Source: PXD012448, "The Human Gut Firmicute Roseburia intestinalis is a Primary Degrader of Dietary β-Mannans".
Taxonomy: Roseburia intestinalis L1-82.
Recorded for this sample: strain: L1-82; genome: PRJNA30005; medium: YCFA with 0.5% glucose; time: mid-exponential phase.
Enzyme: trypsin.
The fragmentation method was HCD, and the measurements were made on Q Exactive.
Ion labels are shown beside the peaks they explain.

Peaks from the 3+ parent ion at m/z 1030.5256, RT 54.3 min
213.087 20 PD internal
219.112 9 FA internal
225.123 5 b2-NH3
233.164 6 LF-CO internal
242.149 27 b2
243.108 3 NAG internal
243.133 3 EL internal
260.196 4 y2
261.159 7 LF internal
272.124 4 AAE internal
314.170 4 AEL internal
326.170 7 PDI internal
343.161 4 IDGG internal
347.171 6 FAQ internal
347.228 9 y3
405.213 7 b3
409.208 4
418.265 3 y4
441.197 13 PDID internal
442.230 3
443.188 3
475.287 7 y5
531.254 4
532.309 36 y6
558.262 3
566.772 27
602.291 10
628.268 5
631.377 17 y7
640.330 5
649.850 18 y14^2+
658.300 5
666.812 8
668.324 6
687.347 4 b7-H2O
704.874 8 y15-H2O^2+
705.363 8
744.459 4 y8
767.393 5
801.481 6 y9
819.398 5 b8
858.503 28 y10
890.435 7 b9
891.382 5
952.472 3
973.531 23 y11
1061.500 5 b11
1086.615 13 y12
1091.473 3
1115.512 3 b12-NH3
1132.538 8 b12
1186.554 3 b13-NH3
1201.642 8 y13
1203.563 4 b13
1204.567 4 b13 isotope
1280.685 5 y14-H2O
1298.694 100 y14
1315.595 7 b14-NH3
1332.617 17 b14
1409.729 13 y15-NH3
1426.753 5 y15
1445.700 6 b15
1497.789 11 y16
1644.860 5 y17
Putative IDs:
1) IQYGGSVNAGNAAELFAQPDIDGGLVGGASLK: 0.99
Elemental formula: C135H213N37O46; Calculated monoisotopic mass: 3088.5465 Da; Mass error: +2.7 ppm; Intensity explained: 83%; Order not shown by the fragments: I1-Q2, G4-N8, G10-N11, L31-K32